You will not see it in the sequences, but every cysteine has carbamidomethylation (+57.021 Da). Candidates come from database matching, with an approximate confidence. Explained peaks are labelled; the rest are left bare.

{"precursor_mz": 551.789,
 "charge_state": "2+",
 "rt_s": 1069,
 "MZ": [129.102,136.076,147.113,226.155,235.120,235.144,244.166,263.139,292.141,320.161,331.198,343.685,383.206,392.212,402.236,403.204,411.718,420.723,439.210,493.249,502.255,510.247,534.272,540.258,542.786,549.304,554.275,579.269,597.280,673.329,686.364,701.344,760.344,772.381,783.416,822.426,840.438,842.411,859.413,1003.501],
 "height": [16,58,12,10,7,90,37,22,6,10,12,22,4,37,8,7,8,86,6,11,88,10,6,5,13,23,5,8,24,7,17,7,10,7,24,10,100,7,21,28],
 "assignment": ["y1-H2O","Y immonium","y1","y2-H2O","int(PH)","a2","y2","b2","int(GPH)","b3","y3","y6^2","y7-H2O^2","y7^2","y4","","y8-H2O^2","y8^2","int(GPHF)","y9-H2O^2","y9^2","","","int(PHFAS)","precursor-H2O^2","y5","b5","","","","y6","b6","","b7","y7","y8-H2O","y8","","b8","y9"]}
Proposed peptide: VYGPHFASPK
Confidence: high
Mods: none
Calculated monoisotopic mass: 1101.5607 Da
Bonds covered: 9 of 9
From protein: Glutathione S-transferase F9 (GSTF9, O80852)
Species: Arabidopsis thaliana

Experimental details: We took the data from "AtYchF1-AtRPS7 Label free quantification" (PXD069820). The sample was sourced from Arabidopsis thaliana. Sample conditions: material: whole seedlings; time: 11 days old. Digestion enzyme: trypsin. Spectra from Orbitrap Fusion Lumos, fragmentation method HCD.